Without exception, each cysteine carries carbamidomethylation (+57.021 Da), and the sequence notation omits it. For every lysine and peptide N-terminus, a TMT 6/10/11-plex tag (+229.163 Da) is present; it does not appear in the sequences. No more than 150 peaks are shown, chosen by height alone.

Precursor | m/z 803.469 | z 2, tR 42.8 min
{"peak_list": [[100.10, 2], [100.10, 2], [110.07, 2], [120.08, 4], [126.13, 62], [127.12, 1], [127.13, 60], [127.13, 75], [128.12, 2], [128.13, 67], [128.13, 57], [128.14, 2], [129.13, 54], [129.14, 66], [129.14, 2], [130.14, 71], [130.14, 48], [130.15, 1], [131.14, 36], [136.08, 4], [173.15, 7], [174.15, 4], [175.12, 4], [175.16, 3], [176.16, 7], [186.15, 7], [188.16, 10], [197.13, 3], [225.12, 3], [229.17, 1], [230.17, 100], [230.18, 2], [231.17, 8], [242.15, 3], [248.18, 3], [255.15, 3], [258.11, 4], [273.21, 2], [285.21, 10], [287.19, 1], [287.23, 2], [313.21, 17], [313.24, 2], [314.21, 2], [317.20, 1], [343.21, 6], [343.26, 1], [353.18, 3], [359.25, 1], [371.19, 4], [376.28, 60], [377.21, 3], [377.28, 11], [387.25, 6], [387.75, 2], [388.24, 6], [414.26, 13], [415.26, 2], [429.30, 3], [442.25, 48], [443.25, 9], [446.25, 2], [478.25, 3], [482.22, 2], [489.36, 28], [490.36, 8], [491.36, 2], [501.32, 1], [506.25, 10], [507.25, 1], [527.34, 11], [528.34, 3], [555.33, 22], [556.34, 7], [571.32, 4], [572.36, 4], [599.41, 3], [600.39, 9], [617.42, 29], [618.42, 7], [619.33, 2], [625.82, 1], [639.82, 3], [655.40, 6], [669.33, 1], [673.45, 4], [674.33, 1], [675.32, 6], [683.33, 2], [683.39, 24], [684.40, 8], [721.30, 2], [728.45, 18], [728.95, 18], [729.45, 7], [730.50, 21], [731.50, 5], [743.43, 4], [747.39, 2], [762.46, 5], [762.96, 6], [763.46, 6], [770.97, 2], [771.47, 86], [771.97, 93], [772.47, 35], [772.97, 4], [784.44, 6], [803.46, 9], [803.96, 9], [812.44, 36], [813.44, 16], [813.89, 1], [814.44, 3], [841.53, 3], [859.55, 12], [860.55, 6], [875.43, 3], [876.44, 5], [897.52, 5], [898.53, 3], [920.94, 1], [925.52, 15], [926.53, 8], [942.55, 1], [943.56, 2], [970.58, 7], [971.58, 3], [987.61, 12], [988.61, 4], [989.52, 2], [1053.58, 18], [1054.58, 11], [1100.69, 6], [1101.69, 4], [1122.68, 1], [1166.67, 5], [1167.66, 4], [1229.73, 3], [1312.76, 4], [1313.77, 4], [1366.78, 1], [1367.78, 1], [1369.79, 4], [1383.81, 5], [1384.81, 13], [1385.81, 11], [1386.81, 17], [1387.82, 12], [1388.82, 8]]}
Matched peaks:
126.13	reporter ion
127.12	reporter ion
127.13	reporter ion
127.13	reporter ion
128.12	reporter ion
128.13	reporter ion
128.13	reporter ion
128.14	reporter ion
129.13	reporter ion
129.14	reporter ion
129.14	reporter ion
130.14	reporter ion
130.14	reporter ion
130.15	reporter ion
131.14	reporter ion
230.17	cleaved tag
231.17	cleaved tag M+1
353.18	int ELQ-H2O
359.25	y1-NH3+
371.19	int ELQ
376.28	y1+
377.21	b1+
377.28	y1+ M+1
442.25	b2-CH4SO+
443.25	b2-CH4SO+ M+1
478.25	a2+
489.36	y2+
490.36	y2+ M+1
491.36	y2+ M+2
506.25	b2+
507.25	b2+ M+1
555.33	b3-CH4SO+
556.34	b3-CH4SO+ M+1
599.41	y3-H2O+
600.39	y3-NH3+
617.42	y3+
618.42	y3+ M+1
619.33	b3+
683.39	b4-CH4SO+
684.40	b4-CH4SO+ M+1
730.50	y4+
731.50	y4+ M+1
747.39	b4+
771.47	parent-CH4SO++
771.97	parent-CH4SO++ M+1
772.47	parent-CH4SO++ M+2
772.97	parent-CH4SO++ M+3
812.44	b5-CH4SO+
813.44	b5-CH4SO+ M+1
814.44	b5-CH4SO+ M+2
841.53	y5-H2O+
859.55	y5+
860.55	y5+ M+1
876.44	b5+
925.52	b6-CH4SO+
926.53	b6-CH4SO+ M+1
970.58	y6-NH3+
971.58	y6-NH3+ M+1
987.61	y6+
988.61	y6+ M+1
989.52	b6+
1053.58	b7-CH4SO+
1054.58	b7-CH4SO+ M+1
1100.69	y7+
1101.69	y7+ M+1
1166.67	b8-CH4SO+
1229.73	y8+
First choice: M(+15.99)ELQEIQLK
Confidence: 0.50
Not ruled out: M(+15.99)EIQEIQLK 0.50

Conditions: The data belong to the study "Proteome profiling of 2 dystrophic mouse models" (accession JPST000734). Organism(s): Mus musculus. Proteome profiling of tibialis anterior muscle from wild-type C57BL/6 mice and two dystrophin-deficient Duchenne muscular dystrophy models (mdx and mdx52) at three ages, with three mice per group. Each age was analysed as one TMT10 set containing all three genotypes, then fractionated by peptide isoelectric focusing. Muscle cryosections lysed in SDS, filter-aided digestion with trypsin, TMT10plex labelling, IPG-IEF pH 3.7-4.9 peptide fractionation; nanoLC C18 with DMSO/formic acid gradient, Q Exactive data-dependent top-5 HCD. Sample details: strain: C57BL/6 background; material: tibialis anterior muscle; health: mixed: healthy and Duchenne muscular dystrophy models; time: 80 weeks of age; multiplexed genotypes: wild type, mdx, mdx52 (3 mice each); fraction: IEF fraction 27. The sample was digested using trypsin. How were the spectra acquired? On Q Exactive, using HCD.